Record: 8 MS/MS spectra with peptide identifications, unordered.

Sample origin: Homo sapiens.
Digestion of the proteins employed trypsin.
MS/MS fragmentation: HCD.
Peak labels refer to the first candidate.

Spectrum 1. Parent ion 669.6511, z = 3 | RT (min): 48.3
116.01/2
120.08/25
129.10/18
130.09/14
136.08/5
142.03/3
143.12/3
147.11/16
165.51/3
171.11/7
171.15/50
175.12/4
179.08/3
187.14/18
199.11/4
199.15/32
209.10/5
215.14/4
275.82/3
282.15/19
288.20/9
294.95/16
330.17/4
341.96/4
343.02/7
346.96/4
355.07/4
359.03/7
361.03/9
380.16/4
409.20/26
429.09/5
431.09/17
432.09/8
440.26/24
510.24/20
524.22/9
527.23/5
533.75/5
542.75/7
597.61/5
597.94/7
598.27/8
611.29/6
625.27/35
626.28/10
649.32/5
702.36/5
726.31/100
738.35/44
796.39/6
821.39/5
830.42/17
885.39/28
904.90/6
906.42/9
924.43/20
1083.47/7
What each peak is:
y1-18	129.10
y1-17	130.09
y1	147.11
a2	171.15
b2	199.15
int. PPS	282.15
int. LTD	330.17
y3	409.20
int. PPSPM	510.24
y4	524.22
y5	625.27
y6	738.35
y7-64	821.39
y7	885.39
y16(2+)	904.90
Top hit: VVPPSPMTDPTM(ox)LTDMMK
How sure: 85%
Other contenders: VVPPSPM(ox)TDPTMLTDMMK [5%]
Localization is not certain.
Calculated mass: 2005.9233 Da
Mass error: +4.1 ppm
Observed mass: 2005.931 Da

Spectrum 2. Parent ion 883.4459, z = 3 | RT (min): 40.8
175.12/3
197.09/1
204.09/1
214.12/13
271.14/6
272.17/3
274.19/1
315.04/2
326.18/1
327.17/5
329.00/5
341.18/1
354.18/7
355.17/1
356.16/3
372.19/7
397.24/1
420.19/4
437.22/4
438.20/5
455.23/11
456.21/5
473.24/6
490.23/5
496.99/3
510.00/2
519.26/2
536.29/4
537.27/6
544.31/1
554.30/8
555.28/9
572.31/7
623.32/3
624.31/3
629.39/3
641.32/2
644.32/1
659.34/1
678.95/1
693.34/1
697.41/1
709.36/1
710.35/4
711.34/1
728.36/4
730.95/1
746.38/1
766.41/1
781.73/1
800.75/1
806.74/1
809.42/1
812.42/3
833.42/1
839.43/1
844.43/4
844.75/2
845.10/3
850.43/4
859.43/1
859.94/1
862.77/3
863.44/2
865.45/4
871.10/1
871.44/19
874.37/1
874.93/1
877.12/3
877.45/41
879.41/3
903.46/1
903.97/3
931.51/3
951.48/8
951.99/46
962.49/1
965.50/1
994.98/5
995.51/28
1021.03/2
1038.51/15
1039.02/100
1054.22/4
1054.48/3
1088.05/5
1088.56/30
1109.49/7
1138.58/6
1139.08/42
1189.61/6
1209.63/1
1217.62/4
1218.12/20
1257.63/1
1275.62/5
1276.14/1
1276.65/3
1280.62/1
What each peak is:
y1	175.12
b2-17	197.09
b2	214.12
b3	271.14
b4-18	354.18
b4-17	355.17
b4	372.19
b5-18	455.23
b5-17	456.21
b5	473.24
a6	544.31
b6-18	554.30
b6-17	555.28
b6	572.31
y5	629.39
b7-18	641.32
b7	659.34
y12(2+)	709.36
b8-18	728.36
b8	746.38
y14(2+)	809.42
y23(3+)	812.42
b17-18(2+)	850.43
b17(2+)	859.43
y15(2+)	859.94
precursor-18(3+)	877.45
y16(2+)	903.46
y8	931.51
y17(2+)	951.99
y18(2+)	995.51
y19(2+)	1039.02
y20(2+)	1088.56
y21(2+)	1139.08
y22(2+)	1189.61
y23(2+)	1218.12
Top hit: VNGTTVSSPSTSLQRSDSSQPMLLR
How sure: 90%
Other contenders: none
Calculated mass: 2647.3235 Da
Mass error: -2.9 ppm
Observed mass: 2647.316 Da

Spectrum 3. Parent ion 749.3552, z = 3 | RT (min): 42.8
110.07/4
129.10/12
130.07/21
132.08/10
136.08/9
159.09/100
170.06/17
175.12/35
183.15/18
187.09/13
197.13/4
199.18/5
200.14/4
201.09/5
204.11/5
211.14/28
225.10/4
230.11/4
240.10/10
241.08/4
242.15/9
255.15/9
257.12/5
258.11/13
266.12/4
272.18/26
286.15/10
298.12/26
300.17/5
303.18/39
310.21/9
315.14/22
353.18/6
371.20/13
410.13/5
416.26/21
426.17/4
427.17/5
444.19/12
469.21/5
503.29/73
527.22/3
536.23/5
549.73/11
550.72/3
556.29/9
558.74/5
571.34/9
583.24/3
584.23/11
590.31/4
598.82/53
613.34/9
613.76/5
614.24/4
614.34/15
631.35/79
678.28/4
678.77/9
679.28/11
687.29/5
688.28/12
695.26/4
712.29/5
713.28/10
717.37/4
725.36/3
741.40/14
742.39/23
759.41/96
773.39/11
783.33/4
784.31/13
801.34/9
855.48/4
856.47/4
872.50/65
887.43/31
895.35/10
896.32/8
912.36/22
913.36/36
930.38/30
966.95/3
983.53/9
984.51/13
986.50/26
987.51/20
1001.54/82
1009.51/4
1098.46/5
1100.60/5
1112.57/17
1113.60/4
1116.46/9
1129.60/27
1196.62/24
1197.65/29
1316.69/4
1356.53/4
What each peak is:
immonium W	159.09
y1	175.12
int. EA	201.09
b2-18	225.10
int. QE-28	230.11
int. QE-18	240.10
int. LQ	242.15
int. QQ	257.12
int. QE	258.11
y2-17	286.15
y2	303.18
int. WQ	315.14
b3	371.20
y3	416.26
int. EWQ-18	426.17
int. EWQ	444.19
b4-17	469.21
y4	503.29
b9-18(2+)	549.73
y9-18(2+)	556.29
b9(2+)	558.74
b5-18	583.24
b5-17	584.23
y5-18	613.34
b10-18(2+)	613.76
b10-17(2+)	614.24
y5	631.35
b11-18(2+)	678.28
b11-17(2+)	678.77
b11-17(2+) 13C	679.28
b11(2+)	687.29
b6-18	712.29
b6-17	713.28
y6-18	741.40
y6-17	742.39
y6	759.41
b7-18	783.33
b7-17	784.31
b7	801.34
y7	872.50
b8-18	912.36
b8-17	913.36
b8	930.38
y8-18	983.53
y8-17	984.51
y8	1001.54
y9-17	1112.57
b9	1116.46
y9	1129.60
b11-17	1356.53
Top hit: QNKDDEAEWQELQQSIQR at M+1
How sure: 90%
Other contenders: none
Calculated mass: 2244.0407 Da
Observed mass: 2245.044 Da (M+1 peak)

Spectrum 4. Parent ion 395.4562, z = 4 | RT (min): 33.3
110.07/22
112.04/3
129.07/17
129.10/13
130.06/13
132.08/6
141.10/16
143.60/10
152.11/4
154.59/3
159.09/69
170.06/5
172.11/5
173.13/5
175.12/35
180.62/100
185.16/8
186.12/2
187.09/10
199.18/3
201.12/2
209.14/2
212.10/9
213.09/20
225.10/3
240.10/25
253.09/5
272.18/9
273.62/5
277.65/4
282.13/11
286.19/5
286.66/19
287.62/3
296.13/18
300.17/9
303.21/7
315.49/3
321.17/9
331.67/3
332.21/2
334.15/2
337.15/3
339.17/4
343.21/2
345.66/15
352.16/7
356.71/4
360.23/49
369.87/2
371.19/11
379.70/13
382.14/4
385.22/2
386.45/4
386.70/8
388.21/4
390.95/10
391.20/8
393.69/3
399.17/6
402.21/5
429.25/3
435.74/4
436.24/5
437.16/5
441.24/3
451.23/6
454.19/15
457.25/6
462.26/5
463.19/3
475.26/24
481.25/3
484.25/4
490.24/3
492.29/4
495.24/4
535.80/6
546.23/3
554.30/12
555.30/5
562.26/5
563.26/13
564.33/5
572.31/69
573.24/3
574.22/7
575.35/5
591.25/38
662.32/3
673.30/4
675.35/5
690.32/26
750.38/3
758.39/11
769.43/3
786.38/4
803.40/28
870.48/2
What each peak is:
immonium H	110.07
y2-17(2+)	143.60
y2(2+)	152.11
y4(3+)	159.09
y3-17(2+)	172.11
y1	175.12
y3(2+)	180.62
int. GK	186.12
int. PD	213.09
int. DH-28	225.10
b2-18	240.10
int. DH	253.09
int. IW-28	272.18
y5-18(2+)	277.65
y2-17	286.19
y5(2+)	286.66
b5-18(2+)	296.13
int. IW	300.17
y2	303.21
b3-18	339.17
y3-17	343.21
b6-18(2+)	345.66
int. VDH	352.16
y3	360.23
y9(3+)	369.87
y6-17(2+)	371.19
y6(2+)	379.70
precursor-18(4+)	390.95
precursor-18(4+) 13C	391.20
int. WPD	399.17
b7-18(2+)	402.21
y7(2+)	436.24
y11(3+)	441.24
int. VDHV	451.23
b4-18	454.19
y4-18	457.25
y4	475.26
b8-18(2+)	495.24
y9(2+)	554.30
y5	572.31
b5-18	591.25
b6-18	690.32
y6	758.39
b7-18	803.40
Top hit: (ac)-SQVDHVIWPDGKR
How sure: 99%
Other contenders: none
Calculated mass: 1577.7950 Da
Mass error: +0.4 ppm
Observed mass: 1577.796 Da

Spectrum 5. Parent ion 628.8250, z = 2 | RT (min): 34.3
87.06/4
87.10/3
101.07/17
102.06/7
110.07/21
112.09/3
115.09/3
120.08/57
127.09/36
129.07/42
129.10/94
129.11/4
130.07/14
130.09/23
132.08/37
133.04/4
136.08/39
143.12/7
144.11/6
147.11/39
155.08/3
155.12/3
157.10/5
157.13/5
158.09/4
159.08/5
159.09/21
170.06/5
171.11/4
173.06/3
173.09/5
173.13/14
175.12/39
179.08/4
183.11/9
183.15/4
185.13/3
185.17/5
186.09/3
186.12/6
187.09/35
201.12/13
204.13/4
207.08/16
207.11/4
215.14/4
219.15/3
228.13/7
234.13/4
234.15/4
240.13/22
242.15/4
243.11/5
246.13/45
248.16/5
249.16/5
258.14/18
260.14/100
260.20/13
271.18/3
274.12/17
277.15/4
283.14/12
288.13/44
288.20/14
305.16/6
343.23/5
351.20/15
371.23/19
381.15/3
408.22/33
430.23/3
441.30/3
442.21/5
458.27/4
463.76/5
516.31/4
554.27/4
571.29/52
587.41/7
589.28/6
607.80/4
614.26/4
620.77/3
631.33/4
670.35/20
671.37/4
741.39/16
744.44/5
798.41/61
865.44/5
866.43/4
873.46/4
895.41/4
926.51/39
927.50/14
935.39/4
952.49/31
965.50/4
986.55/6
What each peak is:
immonium F	120.08
y1-18	129.10
y1-17	130.09
immonium Y	136.08
y1	147.11
immonium W	159.09
int. GAV	228.13
y2-17	277.15
y3	351.20
y4	408.22
b3-17	442.21
y9(2+)	463.76
y5	571.29
y6	670.35
y7	741.39
y8	798.41
y9	926.51
Top hit: (carb)-TWKGAVYGGFK
How sure: 98%
Other contenders: none
Calculated mass: 1255.6350 Da
Mass error: +0.4 ppm
Observed mass: 1255.635 Da

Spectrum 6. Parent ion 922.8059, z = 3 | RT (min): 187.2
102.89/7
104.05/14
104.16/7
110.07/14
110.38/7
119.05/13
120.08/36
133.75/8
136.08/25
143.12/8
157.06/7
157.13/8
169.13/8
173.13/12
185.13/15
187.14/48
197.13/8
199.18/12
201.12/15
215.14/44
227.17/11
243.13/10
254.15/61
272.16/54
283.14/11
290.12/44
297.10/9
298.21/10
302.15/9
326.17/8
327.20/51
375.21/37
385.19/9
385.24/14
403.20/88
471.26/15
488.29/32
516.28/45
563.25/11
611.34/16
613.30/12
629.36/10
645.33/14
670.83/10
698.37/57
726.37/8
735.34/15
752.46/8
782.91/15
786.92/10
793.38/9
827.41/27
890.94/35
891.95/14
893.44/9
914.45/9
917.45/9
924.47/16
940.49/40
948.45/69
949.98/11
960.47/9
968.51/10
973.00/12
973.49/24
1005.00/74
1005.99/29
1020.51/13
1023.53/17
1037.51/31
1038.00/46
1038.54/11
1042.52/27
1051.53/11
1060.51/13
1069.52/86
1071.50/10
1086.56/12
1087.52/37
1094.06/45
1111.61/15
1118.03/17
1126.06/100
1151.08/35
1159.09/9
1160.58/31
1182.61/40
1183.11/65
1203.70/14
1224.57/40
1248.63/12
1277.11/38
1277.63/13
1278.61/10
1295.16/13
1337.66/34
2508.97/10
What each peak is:
immonium M	104.05
immonium Y	136.08
a2	187.14
b2-18	197.13
b2	215.14
b3-18	254.15
b3	272.16
int. TGM	290.12
int. GML	302.15
a4	375.21
b4-18	385.19
b4	403.20
a5	488.29
b5	516.28
b6	629.36
y15(2+)	890.94
y16(2+)	948.45
b9-18	968.51
y17(2+)	1005.00
y18-18(2+)	1060.51
y18(2+)	1069.52
y19(2+)	1126.06
y20(2+)	1182.61
y20(2+) 13C	1183.11
y10	1224.57
y11	1337.66
Top hit: ITGMLLEIDNSELLYMLESPESLR
How sure: 90%
Other contenders: none
Calculated mass: 2765.3867 Da
Mass error: +3.3 ppm
Observed mass: 2765.396 Da

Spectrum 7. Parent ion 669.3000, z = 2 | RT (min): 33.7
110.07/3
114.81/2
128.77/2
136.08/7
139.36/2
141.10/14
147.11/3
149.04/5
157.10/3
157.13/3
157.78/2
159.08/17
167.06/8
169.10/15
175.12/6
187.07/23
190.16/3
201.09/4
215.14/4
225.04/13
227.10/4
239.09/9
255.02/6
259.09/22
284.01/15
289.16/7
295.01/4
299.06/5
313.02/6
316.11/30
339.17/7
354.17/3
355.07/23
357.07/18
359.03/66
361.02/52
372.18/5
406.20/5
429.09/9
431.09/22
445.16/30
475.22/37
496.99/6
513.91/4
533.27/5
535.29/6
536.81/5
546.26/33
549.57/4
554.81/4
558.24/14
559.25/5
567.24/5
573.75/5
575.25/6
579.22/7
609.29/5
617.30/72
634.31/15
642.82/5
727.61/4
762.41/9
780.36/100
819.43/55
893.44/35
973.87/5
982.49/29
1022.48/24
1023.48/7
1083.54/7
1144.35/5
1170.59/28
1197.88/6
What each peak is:
immonium Y	136.08
a2	159.08
y1	175.12
b2	187.07
int. AQ(deam)	201.09
int. Q(deam)E	259.09
y2	289.16
b3	316.11
b4	445.16
y4	475.22
y5	546.26
b5	558.24
y6	617.30
y7	780.36
y8	893.44
y9	1022.48
Top hit: DAQ(deam)ELYAAGENR
How sure: 99%
Other contenders: none
Calculated mass: 1336.5895 Da
Mass error: -3.0 ppm
Observed mass: 1336.585 Da

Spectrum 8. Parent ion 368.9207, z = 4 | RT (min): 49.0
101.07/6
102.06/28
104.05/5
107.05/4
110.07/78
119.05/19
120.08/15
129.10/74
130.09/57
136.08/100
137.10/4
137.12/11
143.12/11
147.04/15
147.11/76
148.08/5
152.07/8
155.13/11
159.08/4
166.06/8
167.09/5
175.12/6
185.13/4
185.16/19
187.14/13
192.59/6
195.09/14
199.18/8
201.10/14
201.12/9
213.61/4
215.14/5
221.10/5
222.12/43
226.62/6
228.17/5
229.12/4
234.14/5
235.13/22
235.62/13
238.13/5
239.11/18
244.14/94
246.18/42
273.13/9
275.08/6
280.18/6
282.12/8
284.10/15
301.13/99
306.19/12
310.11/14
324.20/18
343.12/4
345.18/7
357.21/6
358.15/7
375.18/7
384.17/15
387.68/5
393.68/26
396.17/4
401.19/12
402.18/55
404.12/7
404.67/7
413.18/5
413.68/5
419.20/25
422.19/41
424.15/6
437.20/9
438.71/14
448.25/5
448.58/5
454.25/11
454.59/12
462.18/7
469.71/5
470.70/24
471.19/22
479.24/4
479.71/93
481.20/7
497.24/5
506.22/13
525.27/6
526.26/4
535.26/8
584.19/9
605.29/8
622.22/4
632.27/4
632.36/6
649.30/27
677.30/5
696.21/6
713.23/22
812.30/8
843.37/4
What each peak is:
immonium E	102.06
immonium H	110.07
y1-18	129.10
y1-17	130.09
immonium Y	136.08
y1	147.11
int. GH-28	167.09
int. TI-28	187.14
b3-18(2+)	192.59
int. GH	195.09
int. IN(deam)-28	201.12
int. TI	215.14
int. HT-18	221.10
y2-18	228.17
int. IN(deam)	229.12
int. HT	239.11
y2	246.18
a2	273.13
int. NC(cam)	275.08
b2	301.13
int. N(deam)GH	310.11
y3-18	357.21
b3-18	384.17
y6(2+)	393.68
b3	402.18
int. NC(cam)E	404.12
y7-18(2+)	413.18
y7-17(2+)	413.68
y7(2+)	422.19
int. N(deam)GHN	424.15
y11(3+)	437.20
b8(2+)	469.71
y8-18(2+)	470.70
y8-17(2+)	471.19
y8(2+)	479.71
y4	535.26
y5-17	632.27
y5	649.30
y7	843.37
Top hit: YHTIN(deam)GHNC(cam)EVK
How sure: 99%
Other contenders: none
Calculated mass: 1471.6514 Da
Mass error: +1.5 ppm
Observed mass: 1471.654 Da